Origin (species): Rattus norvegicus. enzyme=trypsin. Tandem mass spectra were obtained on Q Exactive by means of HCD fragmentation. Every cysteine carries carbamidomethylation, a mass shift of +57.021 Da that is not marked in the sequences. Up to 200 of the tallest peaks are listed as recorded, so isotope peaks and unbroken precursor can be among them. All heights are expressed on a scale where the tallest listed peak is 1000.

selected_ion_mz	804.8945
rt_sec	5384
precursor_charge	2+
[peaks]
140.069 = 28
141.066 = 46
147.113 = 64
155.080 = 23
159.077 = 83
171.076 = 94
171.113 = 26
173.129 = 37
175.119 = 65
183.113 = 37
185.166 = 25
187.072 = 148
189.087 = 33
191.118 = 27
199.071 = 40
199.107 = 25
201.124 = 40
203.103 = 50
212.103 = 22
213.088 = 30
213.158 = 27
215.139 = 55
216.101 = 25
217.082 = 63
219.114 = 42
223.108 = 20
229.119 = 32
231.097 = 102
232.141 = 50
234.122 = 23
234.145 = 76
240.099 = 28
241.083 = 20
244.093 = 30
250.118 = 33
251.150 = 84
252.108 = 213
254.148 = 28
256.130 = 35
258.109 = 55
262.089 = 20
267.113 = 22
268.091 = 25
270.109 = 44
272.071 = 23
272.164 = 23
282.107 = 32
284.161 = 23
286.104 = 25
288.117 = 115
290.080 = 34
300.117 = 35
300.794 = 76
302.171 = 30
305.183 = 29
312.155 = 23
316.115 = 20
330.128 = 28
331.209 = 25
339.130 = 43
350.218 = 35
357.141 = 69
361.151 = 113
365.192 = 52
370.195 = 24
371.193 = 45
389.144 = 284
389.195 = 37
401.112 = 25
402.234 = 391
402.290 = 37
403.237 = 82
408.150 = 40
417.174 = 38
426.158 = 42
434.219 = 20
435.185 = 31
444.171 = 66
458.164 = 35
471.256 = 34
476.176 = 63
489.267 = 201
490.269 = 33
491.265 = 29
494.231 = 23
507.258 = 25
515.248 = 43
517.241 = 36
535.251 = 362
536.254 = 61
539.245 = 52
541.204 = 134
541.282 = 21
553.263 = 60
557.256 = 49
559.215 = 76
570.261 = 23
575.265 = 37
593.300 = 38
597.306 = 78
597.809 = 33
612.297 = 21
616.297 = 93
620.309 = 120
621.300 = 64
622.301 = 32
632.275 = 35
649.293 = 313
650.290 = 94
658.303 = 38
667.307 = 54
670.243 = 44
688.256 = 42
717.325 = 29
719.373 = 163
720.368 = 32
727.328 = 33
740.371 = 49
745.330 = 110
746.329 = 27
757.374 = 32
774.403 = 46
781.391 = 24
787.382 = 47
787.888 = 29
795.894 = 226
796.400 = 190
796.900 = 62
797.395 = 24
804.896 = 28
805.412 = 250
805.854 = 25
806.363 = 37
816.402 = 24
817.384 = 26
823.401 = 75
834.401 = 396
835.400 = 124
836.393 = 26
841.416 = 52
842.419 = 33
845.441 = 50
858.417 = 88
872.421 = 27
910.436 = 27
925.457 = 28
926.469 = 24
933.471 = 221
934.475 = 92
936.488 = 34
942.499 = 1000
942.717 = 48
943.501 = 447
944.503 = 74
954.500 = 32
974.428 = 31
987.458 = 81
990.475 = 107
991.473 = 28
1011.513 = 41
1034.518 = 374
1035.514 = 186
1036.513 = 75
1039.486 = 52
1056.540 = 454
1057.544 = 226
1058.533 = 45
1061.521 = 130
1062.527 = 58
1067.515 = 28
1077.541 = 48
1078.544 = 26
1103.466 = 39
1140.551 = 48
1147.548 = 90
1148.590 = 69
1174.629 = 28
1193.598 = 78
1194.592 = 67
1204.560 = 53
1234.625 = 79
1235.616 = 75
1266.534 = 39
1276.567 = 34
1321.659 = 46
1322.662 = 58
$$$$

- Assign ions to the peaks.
  y1 +K (147.113), y2 +S (234.145), y3 +A (305.183), y4 +P (402.234), y5 +S (489.267), y6 +M (620.309), y7 +V (719.373), y8 +D (834.401), y9 +V (933.471), y10 +T (1034.518), y12 +SL (1234.625), y13 +S (1321.659), b2 +AD (187.072), b3 +T (288.117), b6 +SSL (575.265), y5-H2O (471.256), y8-H2O (816.402), y8-NH3 (817.384), b3-H2O (270.109), b4-H2O (357.141), b5-H2O (444.171), b6-H2O (557.256), b7-H2O (658.303), b8-H2O (757.374), a2 (159.077), parent-H2O++ (795.894), parent++ (804.896), int(SPA) (256.130), int(SLT-H2O) (284.161), int(SLT) (302.171), y4 iso1 (403.237), y5 iso1 (490.269), parent-H2O++ iso1 (796.400), parent-H2O++ iso2 (796.900), parent-H2O++ iso3 (797.395), y8 iso1 (835.400), y9 iso1 (934.475), y10 iso1 (1035.514), y10 iso2 (1036.513), y13 iso1 (1322.662)

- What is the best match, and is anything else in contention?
  ADTSSLTVDVMSPASK
Probability correct: 99%
Probably co-isolated: TENYEEQFEM[+15.9949]FK, charge 2, m/z 805.84; its peaks: b2 (231.097), y4 (570.261), y5 (717.325), y7 (974.428), y8 (1103.466), y9 (1266.534)